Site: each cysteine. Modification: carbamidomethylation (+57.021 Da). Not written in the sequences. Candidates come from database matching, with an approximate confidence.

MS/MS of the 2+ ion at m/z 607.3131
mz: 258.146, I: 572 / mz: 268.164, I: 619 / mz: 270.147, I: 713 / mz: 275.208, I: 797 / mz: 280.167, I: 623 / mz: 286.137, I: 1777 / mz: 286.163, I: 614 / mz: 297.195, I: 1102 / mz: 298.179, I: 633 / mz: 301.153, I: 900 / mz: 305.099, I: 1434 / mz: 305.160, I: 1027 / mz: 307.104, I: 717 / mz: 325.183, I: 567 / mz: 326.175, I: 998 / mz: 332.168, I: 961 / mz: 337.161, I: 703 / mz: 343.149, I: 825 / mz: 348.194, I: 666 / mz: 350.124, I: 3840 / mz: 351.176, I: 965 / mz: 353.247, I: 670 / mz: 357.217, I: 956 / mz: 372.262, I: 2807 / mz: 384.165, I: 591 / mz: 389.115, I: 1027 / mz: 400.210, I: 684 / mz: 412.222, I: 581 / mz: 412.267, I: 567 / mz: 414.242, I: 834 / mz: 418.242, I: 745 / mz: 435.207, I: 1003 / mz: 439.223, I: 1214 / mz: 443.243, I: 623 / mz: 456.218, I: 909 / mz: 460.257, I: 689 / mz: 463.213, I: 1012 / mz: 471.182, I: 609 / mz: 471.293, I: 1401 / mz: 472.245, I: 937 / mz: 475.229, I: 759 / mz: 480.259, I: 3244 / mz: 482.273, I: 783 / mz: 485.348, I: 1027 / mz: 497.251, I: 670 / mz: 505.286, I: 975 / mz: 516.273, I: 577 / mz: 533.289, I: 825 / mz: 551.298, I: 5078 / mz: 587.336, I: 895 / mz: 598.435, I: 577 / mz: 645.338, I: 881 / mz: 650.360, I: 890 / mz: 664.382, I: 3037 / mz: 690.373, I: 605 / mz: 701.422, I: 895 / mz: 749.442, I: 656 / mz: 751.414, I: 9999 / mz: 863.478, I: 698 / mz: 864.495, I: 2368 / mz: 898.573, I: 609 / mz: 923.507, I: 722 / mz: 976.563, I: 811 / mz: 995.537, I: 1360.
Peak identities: y4 (480.259); y5 +A (551.298); y6 +L (664.382); y7 +S (751.414); y8 +I (864.495); y9 +M (995.537); b3 +SMM (350.124); b4 +I (463.213); y2-NH3 (305.160); y5-H2O (533.289); int MIS (332.168)
Top candidate: SMMISLASAFR (99%)
Formula: C52H88N14O15S2 | Theoretical neutral mass: 1212.5995 Da | Explained intensity: 42% | Taxon: Hordeum vulgare | Residues whose order the peaks leave open: S1-M2, S8-R11

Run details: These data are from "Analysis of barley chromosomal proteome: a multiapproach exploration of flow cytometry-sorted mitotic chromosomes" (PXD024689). Taxon: Hordeum vulgare. Experimental condition: strain: Morex. Proteolytic enzyme: trypsin. Spectra were acquired on maXis.